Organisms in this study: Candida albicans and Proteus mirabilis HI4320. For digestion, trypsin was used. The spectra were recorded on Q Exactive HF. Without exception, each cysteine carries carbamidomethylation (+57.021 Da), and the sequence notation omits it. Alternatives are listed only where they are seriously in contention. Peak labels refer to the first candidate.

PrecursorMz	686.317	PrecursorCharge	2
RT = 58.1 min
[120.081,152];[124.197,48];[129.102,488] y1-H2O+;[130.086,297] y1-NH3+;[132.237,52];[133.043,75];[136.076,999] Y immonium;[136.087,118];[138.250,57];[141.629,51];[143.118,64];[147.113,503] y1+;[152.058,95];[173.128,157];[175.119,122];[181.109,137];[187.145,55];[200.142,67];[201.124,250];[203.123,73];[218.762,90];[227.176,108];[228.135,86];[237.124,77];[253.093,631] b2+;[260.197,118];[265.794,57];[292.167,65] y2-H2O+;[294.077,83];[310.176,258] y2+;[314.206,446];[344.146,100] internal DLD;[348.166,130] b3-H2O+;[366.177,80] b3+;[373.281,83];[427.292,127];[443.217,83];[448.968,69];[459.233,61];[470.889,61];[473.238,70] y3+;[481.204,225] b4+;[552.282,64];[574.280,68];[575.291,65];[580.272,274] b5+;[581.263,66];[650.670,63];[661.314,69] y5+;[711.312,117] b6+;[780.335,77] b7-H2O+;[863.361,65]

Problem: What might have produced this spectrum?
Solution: HDLDVMSTYYK
Estimated confidence: 0.99
Competing matches: none close